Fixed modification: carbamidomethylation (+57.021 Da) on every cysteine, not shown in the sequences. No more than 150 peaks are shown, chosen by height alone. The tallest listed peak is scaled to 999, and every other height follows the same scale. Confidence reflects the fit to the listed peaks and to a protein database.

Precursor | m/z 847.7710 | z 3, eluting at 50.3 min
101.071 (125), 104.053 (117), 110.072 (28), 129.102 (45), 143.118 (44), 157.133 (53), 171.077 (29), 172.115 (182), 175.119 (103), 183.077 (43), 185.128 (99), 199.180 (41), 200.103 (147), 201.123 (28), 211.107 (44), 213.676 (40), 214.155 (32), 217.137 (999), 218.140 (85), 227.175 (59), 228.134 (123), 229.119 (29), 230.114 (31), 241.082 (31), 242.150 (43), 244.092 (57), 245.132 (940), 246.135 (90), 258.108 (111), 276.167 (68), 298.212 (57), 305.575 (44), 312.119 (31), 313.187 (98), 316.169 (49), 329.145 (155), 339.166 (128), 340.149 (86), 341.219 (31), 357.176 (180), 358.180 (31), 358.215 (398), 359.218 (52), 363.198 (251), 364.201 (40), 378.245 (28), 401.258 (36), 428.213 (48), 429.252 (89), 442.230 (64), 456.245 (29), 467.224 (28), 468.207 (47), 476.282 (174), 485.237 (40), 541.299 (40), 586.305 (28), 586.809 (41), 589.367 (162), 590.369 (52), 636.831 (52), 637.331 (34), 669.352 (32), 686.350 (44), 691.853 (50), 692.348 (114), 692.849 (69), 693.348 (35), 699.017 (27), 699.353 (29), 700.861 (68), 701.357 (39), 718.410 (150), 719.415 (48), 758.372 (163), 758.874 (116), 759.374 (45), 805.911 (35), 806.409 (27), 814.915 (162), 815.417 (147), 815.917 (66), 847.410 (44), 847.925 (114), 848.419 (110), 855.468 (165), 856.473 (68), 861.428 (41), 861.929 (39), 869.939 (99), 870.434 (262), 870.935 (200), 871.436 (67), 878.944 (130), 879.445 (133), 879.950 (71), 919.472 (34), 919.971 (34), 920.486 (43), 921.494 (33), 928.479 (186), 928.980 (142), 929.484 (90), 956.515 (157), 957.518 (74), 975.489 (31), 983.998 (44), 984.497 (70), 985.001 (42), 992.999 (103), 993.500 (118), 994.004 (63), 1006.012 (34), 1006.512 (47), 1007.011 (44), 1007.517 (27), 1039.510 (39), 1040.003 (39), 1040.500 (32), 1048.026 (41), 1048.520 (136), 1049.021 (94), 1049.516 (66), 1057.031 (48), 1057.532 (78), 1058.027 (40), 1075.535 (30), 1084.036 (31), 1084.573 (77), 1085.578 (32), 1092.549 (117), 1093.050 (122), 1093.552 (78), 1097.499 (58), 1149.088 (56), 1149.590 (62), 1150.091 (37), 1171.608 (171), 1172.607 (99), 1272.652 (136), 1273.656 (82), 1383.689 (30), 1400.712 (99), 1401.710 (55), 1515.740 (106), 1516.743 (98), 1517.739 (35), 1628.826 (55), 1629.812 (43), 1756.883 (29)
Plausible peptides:
- MLLAQEVQLDQTSQTHELLSTR, firm, 99%
Precursor mass error: +0.3 ppm | Cleavages seen: 20 of 21 | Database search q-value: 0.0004 | Taxon: Mus musculus | Observed mass: 2540.291 Da
Ion assignments: 101.071 [Imm-Q], 104.053 [Imm-M], 110.072 [Imm-H], 157.133 [int LA-CO], 175.119 [y1], 185.128 [int LA], 199.180 [int LL-CO], 200.103 [int AQ], 201.123 [int LS], 211.107 [int EV-H2O], 214.155 [int QL-CO], 217.137 [a2], 218.140 [a2 isotope], 227.175 [int LL], 228.134 [int VQ], 229.119 [int EV], 230.114 [int QT], 242.150 [int QL], 244.092 [int DQ], 245.132 [b2], 246.135 [b2 isotope], 258.108 [int QE], 276.167 [y2], 298.212 [int LLA], 313.187 [int LAQ], 329.145 [int AQE], 339.166 [int QEV-H2O], 341.219 [int VQL], 357.176 [int QEV], 358.180 [int QEV isotope], 358.215 [b3], 359.218 [b3 isotope], 363.198 [y3], 364.201 [y3 isotope], 401.258 [a4], 428.213 [int AQEV], 429.252 [b4], 442.230 [int LAQE], 456.245 [int VQLD], 476.282 [y4], 485.237 [int QEVQ], 586.305 [y10++], 586.809 [y10++ isotope], 589.367 [y5], 590.369 [y5 isotope], 636.831 [y11++], 637.331 [y11++ isotope], 686.350 [b6], 691.853 [y12-H2O++], 692.348 [y12-NH3++], 692.849 [y12-NH3++ isotope], 693.348 [y12-NH3++ 2nd isotope], 700.861 [y12++], 701.357 [y12++ isotope], 718.410 [y6], 719.415 [y6 isotope], 758.372 [y13++], 758.874 [y13++ isotope], 759.374 [y13++ 2nd isotope], 805.911 [y14-H2O++], 806.409 [y14-H2O++ isotope], 814.915 [y14++], 815.417 [y14++ isotope], 815.917 [y14++ 2nd isotope], 855.468 [y7], 856.473 [y7 isotope], 869.939 [y15-H2O++], 870.434 [y15-NH3++], 870.935 [y15-NH3++ isotope], 871.436 [y15-NH3++ 2nd isotope], 878.944 [y15++], 879.445 [y15++ isotope], 879.950 [y15++ 2nd isotope], 919.472 [y16-H2O++], 919.971 [y16-H2O++ isotope], 920.486 [y16-H2O++ 2nd isotope], 928.479 [y16++], 928.980 [y16++ isotope], 929.484 [y16++ 2nd isotope], 956.515 [y8], 957.518 [y8 isotope], 983.998 [y17-H2O++], 984.497 [y17-H2O++ isotope], 985.001 [y17-H2O++ 2nd isotope], 992.999 [y17++], 993.500 [y17++ isotope], 994.004 [y17++ 2nd isotope], 1048.026 [y18-H2O++], 1048.520 [y18-NH3++], 1049.021 [y18-NH3++ isotope], 1049.516 [y18-NH3++ 2nd isotope], 1057.031 [y18++], 1057.532 [y18++ isotope], 1058.027 [y18++ 2nd isotope], 1084.036 [y19-NH3++], 1084.573 [y9], 1085.578 [y9 isotope], 1092.549 [y19++], 1093.050 [y19++ isotope], 1093.552 [y19++ 2nd isotope], 1149.088 [y20++], 1149.590 [y20++ isotope], 1150.091 [y20++ 2nd isotope], 1171.608 [y10], 1172.607 [y10 isotope], 1272.652 [y11], 1273.656 [y11 isotope], 1383.689 [y12-NH3], 1400.712 [y12], 1401.710 [y12 isotope], 1515.740 [y13], 1516.743 [y13 isotope], 1517.739 [y13 2nd isotope], 1628.826 [y14], 1629.812 [y14 isotope], 1756.883 [y15]

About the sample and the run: Source organism: Mus musculus. Sample details: treatment: pulsed SILAC heavy lysine diet. Peptides were produced with trypsin as the protease. Peptides were fragmented with HCD.